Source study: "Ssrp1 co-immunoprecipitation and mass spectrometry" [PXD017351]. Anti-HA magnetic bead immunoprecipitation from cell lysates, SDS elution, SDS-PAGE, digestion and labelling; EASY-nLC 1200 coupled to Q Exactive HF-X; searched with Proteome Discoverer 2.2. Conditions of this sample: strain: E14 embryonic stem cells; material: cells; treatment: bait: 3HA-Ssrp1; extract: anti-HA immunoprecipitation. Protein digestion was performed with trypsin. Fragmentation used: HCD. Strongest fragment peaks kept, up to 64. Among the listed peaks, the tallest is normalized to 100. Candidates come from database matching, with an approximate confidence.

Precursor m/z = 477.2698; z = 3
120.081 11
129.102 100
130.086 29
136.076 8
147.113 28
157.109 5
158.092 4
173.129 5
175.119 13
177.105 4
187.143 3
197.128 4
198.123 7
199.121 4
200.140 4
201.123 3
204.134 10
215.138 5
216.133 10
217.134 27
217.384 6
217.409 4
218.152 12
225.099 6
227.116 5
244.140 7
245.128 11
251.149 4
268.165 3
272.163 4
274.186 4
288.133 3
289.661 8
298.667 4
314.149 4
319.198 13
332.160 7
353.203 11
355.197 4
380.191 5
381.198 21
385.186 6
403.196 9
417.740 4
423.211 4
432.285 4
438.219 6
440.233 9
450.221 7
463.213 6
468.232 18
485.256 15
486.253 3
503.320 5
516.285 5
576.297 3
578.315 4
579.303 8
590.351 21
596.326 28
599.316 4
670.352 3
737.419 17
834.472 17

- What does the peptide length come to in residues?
  A total of 13 residues.

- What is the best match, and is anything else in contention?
  RSHSKPFSALTAK
Estimated probability: 0.99
Close rivals: none

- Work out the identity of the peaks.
  147.113 y1 +K, 218.152 y2 +A, 319.198 y3 +T, 432.285 y4 +L, 503.320 y5 +A, 590.351 y6 +S, 737.419 y7 +F, 834.472 y8 +P, 417.740 y8++, 244.140 b2 +RS, 381.198 b3 +H, 468.232 b4 +S, 596.326 b5 +K, 298.667 b5++, 129.102 y1-H2O, 130.086 y1-NH3, 200.140 y2-H2O, 201.123 y2-NH3, 227.116 b2-NH3, 450.221 b4-H2O, 578.315 b5-H2O, 579.303 b5-NH3, 289.661 b5-H2O++, 353.203 a3, 440.233 a4, 187.143 internal LT-CO, 197.128 internal LT-H2O, 198.123 internal SK-H2O, 215.138 internal LT, 216.133 internal SK, 217.134 internal PF-CO, 225.099 internal SH, 245.128 internal PF, 314.149 internal PFS-H2O, 332.160 internal PFS, 403.196 internal PFSA, 516.285 internal PFSAL, 120.081 imm(F)

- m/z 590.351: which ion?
  m/z 590.351 represents y6, namely the last 6 residues (SALTAK), charge 1+.

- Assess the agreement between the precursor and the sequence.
  Expected m/z 477.2685; deviation +2.7 ppm.

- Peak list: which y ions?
  y1, y2, y3, y4, y5, y6, y7 and y8.